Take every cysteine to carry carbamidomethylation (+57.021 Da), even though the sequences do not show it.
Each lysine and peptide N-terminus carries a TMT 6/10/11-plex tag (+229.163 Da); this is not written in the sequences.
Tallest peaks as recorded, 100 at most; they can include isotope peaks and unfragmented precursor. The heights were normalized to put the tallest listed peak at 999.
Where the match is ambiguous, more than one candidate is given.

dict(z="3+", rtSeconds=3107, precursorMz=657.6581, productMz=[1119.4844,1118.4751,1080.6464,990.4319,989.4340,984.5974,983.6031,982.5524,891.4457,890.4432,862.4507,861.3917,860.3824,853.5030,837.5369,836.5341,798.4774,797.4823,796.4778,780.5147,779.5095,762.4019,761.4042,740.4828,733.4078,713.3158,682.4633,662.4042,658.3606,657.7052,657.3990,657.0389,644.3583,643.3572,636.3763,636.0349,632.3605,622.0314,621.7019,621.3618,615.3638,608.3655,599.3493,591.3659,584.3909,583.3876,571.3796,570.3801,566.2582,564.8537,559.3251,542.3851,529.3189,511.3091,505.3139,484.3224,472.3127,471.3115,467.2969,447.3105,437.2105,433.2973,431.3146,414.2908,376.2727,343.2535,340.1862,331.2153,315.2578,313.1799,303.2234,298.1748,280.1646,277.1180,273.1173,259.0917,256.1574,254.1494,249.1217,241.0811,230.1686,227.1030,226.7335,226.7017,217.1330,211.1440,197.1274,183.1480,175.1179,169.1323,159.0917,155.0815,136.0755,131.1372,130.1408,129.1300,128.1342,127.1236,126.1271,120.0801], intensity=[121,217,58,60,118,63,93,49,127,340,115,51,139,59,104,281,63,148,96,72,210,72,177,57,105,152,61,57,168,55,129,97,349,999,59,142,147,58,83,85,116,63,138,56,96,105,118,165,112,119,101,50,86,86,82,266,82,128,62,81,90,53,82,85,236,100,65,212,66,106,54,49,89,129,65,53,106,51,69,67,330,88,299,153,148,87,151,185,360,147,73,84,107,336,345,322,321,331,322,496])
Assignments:
175.1179	y1 +R
437.2105	y3 +FD
566.2582	y4 +E
713.3158	y5 +F
860.3824	y6 +F
989.4340	y7 +E
1118.4751	y8 +E
331.2153	b1 +T
529.3189	b3 +PT
643.3572	b4 +N
853.5030	b6 +PL
982.5524	b7 +E
273.1173	y2-NH3
511.3091	b3-H2O
303.2234	a1
615.3638	a4
340.1862	int. PLE
120.0801	imm F
230.1686	whole tag
126.1271	reporter
127.1236	reporter
128.1342	reporter
129.1300	reporter
130.1408	reporter
131.1372	reporter
644.3583	b4 M+1
861.3917	y6 M+1
990.4319	y7 M+1
1119.4844	y8 M+1
First choice: TPTNPLEEFFEFDR
How sure: 0.99
Error: -5.1 ppm | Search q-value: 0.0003 | Stretches of unproven order: P2-T3, P5-L6, F12-D13

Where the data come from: Origin (species): Arabidopsis thaliana. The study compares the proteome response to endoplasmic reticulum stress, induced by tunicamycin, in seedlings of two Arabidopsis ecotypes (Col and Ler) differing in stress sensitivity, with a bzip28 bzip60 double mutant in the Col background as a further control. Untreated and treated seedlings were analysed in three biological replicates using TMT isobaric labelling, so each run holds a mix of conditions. Sample details: material: whole seedlings. Digestion of the proteins employed trypsin. For these measurements the instrument was Q Exactive and fragmentation was done by HCD.